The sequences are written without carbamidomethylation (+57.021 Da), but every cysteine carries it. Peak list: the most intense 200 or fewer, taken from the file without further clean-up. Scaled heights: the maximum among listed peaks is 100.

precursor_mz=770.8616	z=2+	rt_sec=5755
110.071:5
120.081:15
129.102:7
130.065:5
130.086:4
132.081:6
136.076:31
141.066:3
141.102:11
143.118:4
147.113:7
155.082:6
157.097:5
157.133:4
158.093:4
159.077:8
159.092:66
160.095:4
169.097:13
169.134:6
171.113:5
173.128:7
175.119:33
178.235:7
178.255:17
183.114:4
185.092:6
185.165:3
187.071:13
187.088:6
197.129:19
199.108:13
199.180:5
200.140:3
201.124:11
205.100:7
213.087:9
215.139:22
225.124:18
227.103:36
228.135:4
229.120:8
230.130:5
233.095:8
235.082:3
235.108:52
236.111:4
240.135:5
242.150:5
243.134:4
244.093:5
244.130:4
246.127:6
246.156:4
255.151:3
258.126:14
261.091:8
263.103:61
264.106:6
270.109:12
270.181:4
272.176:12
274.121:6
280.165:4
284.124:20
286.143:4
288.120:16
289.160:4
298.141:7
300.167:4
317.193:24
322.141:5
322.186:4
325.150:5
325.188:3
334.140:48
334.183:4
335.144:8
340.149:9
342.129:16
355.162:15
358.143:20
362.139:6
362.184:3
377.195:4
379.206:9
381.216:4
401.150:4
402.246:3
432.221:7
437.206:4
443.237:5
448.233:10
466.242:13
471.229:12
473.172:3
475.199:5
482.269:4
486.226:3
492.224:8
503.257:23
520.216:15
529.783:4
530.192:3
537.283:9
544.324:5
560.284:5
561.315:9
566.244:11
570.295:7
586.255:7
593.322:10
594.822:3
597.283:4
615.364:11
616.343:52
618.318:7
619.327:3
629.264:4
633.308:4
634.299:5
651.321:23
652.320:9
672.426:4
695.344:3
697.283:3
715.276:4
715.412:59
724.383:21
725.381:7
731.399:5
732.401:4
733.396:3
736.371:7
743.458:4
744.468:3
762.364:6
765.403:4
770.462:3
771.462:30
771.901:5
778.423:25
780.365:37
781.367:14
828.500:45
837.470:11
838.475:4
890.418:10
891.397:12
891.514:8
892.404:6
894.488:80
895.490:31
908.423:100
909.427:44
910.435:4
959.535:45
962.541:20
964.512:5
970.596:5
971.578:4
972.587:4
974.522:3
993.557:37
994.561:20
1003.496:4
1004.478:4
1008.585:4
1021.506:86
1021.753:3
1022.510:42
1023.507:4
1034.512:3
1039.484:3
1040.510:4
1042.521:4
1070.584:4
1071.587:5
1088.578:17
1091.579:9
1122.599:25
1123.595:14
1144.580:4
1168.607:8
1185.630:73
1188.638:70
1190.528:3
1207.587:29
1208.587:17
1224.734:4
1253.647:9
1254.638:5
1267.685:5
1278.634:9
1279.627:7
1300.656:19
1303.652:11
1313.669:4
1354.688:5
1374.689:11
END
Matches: {"DFAWIQENASGFR": 0.99}
Share of listed intensity explained: 33%; Residues whose order the peaks leave open: D1-F2
Annotated peaks:
  120.081 immonium F
  158.093 y1-NH3+
  159.092 immonium W
  160.095 immonium W iso1
  175.119 y1+
  235.108 a2+
  236.111 a2+ iso1
  263.103 b2+
  264.106 b2+ iso1
  322.186 y2+
  334.140 b3+
  335.144 b3+ iso1
  362.184 y3-NH3+
  379.206 y3+
  448.233 y4-H2O+
  466.242 y4+
  492.224 a4+
  520.216 b4+
  537.283 y5+
  633.308 b5+
  634.299 y6-NH3+
  651.321 y6+
  652.320 y6+ iso1
  780.365 y7+
  781.367 y7+ iso1
  891.397 y8-NH3+
  892.404 y8-NH3+ iso1
  908.423 y8+
  909.427 y8+ iso1
  910.435 y8+ iso2
  1003.496 y9-H2O+
  1004.478 y9-NH3+
  1021.506 y9+
  1022.510 y9+ iso1
  1023.507 y9+ iso2
  1207.587 y10+
  1208.587 y10+ iso1
  1278.634 y11+
  1279.627 y11+ iso1
Likely co-fragmented peptide: GETMEVGLYLAMAR, 2+, precursor 770.88. Ions: b2+ 187.071, y2+ 246.156, b3+ 288.120, y3+ 377.195, y5+ 561.315, y6+ 724.383, y7+ 837.470, y8+ 894.488, y9+ 993.557, y10+ 1122.599, y11+ 1253.647, y12+ 1354.688

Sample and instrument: Species of origin: Moorella thermoacetica ATCC 39073. Conditions of this sample: strain: ATCC 39073. Enzymatic digestion was performed using trypsin. Run on Orbitrap Fusion Lumos, fragmented with HCD.